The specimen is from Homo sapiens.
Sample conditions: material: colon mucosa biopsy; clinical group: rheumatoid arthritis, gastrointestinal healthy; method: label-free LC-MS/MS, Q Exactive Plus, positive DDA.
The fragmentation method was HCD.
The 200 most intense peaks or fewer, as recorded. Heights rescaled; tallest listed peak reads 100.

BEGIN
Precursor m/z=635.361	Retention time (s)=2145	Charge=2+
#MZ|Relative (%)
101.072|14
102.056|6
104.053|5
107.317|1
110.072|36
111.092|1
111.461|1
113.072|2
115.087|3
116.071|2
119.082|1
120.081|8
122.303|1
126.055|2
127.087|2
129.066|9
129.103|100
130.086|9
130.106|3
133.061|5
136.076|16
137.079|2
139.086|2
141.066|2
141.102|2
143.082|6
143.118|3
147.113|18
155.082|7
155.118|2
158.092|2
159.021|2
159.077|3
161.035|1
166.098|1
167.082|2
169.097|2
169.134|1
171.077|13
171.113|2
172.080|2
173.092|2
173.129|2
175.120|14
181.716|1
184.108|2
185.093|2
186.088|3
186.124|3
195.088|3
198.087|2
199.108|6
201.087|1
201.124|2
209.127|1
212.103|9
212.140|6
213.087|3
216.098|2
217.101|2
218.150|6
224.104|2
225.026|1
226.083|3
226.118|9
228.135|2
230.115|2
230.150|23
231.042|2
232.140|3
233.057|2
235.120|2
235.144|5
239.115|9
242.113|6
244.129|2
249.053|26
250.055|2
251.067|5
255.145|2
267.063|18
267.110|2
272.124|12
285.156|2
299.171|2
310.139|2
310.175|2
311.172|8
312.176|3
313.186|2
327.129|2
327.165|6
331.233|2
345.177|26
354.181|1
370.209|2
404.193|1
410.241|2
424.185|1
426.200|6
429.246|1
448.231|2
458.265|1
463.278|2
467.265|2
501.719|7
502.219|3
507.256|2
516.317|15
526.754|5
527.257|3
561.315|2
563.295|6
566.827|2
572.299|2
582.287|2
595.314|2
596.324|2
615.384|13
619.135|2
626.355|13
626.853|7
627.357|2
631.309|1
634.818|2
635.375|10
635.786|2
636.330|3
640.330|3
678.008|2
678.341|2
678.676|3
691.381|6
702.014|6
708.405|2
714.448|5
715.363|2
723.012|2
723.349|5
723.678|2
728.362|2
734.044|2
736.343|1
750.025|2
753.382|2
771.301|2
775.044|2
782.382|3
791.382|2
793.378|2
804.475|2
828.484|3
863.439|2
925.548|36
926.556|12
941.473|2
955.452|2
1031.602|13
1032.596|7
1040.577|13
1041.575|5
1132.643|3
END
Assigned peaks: y1 147.113, y2 218.150, y3 331.233, y5 516.317, y6 615.384, y7 714.448, y9 925.548, y9 2+ 463.278, y10 1040.577, b2 230.150, b3 345.177, y1-H2O 129.103, y1-NH3 130.086, y2-NH3 201.124, b2-H2O 212.140, b3-H2O 327.165, prec-H2O 2+ 626.355, VGQ internal 285.156, GQL internal 299.171, PNV internal 311.172, NVV internal 313.186, DPN internal 327.129, NVVG internal 370.209, PNVV internal 410.241, DPNV internal 426.200, PNVVG internal 467.265, immonium Q 101.072, y1-H2O iso1 130.106, PNV internal iso1 312.176, prec-H2O 2+ iso1 626.853, prec-H2O 2+ iso2 627.357, y9 iso1 926.556, y10 iso1 1041.575
Best match: TKDPNVVGQLAK
ID confidence: 0.99
Other possibilities: none
Mods: none
Chemical formula: C55H96N16O18
Theoretical neutral mass: 1268.7089 Da
Cleavages seen: 8 of 11
Protein match: Succinate--CoA ligase [GDP-forming] subunit beta, mitochondrial (SUCLG2, Q96I99)
Location: 107-118
Organism: Homo sapiens
Observed mass: 1268.707 Da